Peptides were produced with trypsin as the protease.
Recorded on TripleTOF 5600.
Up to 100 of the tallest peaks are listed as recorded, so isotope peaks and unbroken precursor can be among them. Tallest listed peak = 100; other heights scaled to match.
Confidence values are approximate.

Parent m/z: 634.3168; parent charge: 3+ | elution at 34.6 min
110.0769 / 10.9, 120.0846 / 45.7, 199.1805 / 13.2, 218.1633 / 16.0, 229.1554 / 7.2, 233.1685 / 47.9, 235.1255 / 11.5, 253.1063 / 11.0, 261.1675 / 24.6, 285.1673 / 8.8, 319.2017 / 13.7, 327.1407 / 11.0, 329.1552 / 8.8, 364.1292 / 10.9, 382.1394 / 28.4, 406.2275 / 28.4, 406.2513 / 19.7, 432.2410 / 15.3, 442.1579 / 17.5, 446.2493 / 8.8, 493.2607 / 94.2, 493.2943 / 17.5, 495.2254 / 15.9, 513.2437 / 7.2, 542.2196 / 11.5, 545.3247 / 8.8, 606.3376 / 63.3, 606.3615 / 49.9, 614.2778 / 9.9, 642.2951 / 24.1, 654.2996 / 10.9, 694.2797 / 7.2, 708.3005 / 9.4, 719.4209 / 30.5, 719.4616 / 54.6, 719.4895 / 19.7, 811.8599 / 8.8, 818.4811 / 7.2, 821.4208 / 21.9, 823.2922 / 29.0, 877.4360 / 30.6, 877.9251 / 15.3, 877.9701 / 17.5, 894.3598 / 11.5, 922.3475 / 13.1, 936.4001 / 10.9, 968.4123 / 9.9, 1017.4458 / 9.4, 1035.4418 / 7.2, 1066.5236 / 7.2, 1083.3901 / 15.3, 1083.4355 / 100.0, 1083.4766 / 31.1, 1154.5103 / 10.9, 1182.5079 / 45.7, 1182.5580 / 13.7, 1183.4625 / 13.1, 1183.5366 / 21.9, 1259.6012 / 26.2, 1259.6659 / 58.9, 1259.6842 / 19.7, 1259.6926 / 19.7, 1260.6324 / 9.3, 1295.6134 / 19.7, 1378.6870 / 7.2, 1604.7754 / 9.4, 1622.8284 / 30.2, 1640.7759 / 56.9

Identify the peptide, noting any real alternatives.
FLEDHPGGDDVLLSSTAK
Conf.: 99%
Lower-ranked matches: none

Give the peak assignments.
  319.20 y(3)
  406.23 y(4)
  493.26 y(5)
  606.34 y(6)
  719.42 y(7)
  818.48 y(8)
  1259.67 y(13)
  1640.78 y(16)
  877.44 y(17) 2+
  261.17 b(2)
  642.30 b(5)
  968.41 b(9)
  1083.44 b(10)
  542.22 b(10) 2+
  1182.51 b(11)
  1295.61 b(12)
  877.93 b(17) 2+
  1378.69 y(14)-H2O
  1622.83 y(16)-H2O
  811.86 y(16)-H2O 2+
  120.08 a(1)
  233.17 a(2)
  1154.51 a(11)
  364.13 internal-EDH-H2O
  382.14 internal-EDH
  442.16 internal-PGGDD
  495.23 internal-LEDH